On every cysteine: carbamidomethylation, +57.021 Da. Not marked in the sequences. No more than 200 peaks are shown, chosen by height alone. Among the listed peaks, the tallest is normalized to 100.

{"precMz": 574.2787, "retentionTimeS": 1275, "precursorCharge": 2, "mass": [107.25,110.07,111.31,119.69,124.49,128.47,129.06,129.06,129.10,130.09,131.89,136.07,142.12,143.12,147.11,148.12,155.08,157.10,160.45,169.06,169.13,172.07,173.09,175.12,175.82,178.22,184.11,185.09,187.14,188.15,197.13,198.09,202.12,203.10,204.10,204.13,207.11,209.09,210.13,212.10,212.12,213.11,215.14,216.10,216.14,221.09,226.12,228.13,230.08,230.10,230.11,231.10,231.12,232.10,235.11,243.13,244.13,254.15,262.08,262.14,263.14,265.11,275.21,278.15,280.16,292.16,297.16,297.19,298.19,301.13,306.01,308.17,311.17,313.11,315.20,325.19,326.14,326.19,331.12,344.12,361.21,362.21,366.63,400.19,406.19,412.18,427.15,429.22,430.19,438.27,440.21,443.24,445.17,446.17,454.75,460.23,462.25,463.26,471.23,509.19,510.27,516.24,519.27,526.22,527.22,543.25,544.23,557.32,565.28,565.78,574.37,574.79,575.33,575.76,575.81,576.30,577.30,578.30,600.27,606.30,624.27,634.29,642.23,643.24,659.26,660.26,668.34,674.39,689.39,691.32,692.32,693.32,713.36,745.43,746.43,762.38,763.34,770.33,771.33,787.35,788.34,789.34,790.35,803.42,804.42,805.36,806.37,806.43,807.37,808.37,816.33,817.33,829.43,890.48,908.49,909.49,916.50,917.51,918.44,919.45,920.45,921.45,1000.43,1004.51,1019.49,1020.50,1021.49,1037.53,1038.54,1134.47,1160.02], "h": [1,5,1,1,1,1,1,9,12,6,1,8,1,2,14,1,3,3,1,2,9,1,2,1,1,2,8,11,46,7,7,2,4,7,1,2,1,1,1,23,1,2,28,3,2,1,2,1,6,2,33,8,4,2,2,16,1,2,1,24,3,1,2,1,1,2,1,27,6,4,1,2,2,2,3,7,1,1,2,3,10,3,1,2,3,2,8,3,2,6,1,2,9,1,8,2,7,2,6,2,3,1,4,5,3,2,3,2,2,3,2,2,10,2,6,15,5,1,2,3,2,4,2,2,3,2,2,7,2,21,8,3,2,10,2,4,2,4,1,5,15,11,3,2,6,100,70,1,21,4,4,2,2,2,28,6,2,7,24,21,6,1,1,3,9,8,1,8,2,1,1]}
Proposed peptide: GATINDNTVDK (prob. 99%)
Mods: none
Elemental formula: C46H78N14O20
Explained intensity: 63%
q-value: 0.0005
From protein: Leucine dehydrogenase (Fjoh_2201, A5FHT8)
Protein positions: 279-289
Species: Flavobacterium johnsoniae
Precursor neutral mass: 1146.543 Da
Peptide ends: one end was not made by the enzyme
Order not fixed by the main ion series: G1-A2
Assigned peaks:
* 147.11 = y1
* 262.14 = y2
* 361.21 = y3
* 462.25 = y4
* 576.30 = y5
* 691.32 = y6
* 805.36 = y7
* 918.44 = y8
* 1019.49 = y9
* 129.06 = b2
* 230.11 = b3
* 787.35 = b8
* 129.10 = y1-H2O
* 130.09 = y1-NH3
* 244.13 = y2-H2O
* 788.34 = y7-NH3
* 212.10 = b3-H2O
* 325.19 = b4-H2O
* 440.21 = b5-NH3
* 770.33 = b8-NH3
* 202.12 = a3
* 565.28 = p-H2O²⁺
* 155.08 = int. AT-H2O
* 173.09 = int. AT
* 187.14 = int. TI-CO
* 197.13 = int. TI-H2O
* 198.09 = int. NT-H2O
* 215.14 = int. TI
* 216.10 = int. NT
* 228.13 = int. IN
* 230.08 = int. ND
* 313.11 = int. DNT-H2O
* 331.12 = int. DNT
* 344.12 = int. NDN
* 430.19 = int. DNTV
* 445.17 = int. NDNT
* 148.12 = y1 M+1
* 188.15 = int. TI-CO M+1
* 213.11 = b3-H2O M+1
* 216.14 = int. TI M+1
* 231.12 = b3 M+1
* 263.14 = y2 M+1
* 326.19 = b4-H2O M+1
* 362.21 = y3 M+1
* 446.17 = int. NDNT M+1
* 463.26 = y4 M+1
* 577.30 = y5 M+1
* 578.30 = y5 M+2
* 692.32 = y6 M+1
* 693.32 = y6 M+2
* 771.33 = b8-NH3 M+1
* 789.34 = y7-NH3 M+1
* 790.35 = y7-NH3 M+2
* 806.37 = y7 M+1
* 807.37 = y7 M+2
* 808.37 = y7 M+3
* 919.45 = y8 M+1
* 920.45 = y8 M+2
* 921.45 = y8 M+3
* 1020.50 = y9 M+1
* 1021.49 = y9 M+2

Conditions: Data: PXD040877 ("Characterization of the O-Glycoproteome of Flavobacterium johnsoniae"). The sample derives from Flavobacterium johnsoniae UW101. The sample: strain: UW101; material: soluble fraction; extract: SDS-PAGE gel bands, trypsin digest. Proteins were digested with trypsin. Instrument | Orbitrap Fusion Lumos.